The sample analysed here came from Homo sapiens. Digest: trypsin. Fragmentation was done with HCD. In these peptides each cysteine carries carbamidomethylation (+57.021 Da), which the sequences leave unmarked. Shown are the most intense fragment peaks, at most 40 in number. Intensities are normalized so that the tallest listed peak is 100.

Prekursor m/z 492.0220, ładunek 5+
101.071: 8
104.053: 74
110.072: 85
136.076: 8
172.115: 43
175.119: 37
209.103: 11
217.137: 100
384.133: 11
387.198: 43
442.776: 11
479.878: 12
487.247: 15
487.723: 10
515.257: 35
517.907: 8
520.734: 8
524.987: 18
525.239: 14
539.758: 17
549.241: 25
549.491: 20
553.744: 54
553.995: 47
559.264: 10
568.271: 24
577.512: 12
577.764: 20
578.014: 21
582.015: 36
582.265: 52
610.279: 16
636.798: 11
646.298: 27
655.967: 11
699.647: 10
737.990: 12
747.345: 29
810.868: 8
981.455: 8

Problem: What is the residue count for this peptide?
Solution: Number of residues: 21.

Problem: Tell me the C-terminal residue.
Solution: R, arginine.

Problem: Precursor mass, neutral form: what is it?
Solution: It is 2455.074 Da, since (m/z − 1.00728) × 5 gives that value.

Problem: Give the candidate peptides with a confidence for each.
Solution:
* MIDMHAHYNAHGPPHTMQPDR, probability 0.99

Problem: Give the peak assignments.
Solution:
| m/z | ion |
|---|---|
| 101.07 | imm. Q |
| 104.05 | imm. M |
| 110.07 | imm. H |
| 136.08 | imm. Y |
| 175.12 | y1+ |
| 209.10 | int(HA) |
| 217.14 | a2+ |
| 384.13 | int(DMH) |
| 387.20 | y3+ |
| 515.26 | y4+ |
| 539.76 | y9++ |
| 559.26 | y10-H2O++ |
| 568.27 | y10++ |
| 610.28 | y16+++ |
| 636.80 | y11++ |
| 646.30 | y5+ |
| 655.97 | y17+++ |
| 699.65 | y18+++ |
| 737.99 | y19+++ |
| 747.35 | y6+ |
| 810.87 | y14++ |
| 981.46 | y8+ |

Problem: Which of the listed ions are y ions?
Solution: y1, y3, y4, y5, y6, y8, y9, y10, y11, y14, y16, y17, y18 and y19.

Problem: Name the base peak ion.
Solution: Ion: a2+. m/z: 217.137. Corresponds to the first 2 residues (MI), charge 1+, minus CO.